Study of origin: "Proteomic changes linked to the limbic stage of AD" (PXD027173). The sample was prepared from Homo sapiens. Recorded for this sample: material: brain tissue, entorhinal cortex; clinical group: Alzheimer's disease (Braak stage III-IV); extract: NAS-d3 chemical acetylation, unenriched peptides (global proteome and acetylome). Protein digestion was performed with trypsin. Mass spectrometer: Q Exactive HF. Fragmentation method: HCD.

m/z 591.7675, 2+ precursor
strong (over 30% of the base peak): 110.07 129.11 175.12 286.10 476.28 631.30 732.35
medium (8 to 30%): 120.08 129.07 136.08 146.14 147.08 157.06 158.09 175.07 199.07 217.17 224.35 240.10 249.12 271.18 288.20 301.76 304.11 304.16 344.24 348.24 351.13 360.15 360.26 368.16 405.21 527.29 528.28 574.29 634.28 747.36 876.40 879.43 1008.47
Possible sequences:
1) SSEFTPETER | 0.99
Modifications: none
Formula: C49H75N13O21
Theoretical neutral mass: 1181.5200 Da
Share of listed intensity explained: 46%
Backbone bonds with an ion: 7 of 9
Protein: Protein phosphatase 1H (PPM1H, Q9ULR3)
Peptide ends: one end was not made by the enzyme
Assigned peaks:
120.08 → immonium F
147.08 → a2
157.06 → b2-H2O
158.09 → y1-NH3
175.07 → b2
175.12 → y1
249.12 → int(FT)
286.10 → b3-H2O
304.11 → b3
304.16 → y2
405.21 → y3
631.30 → y5
732.35 → y6
879.43 → y7
1008.47 → y8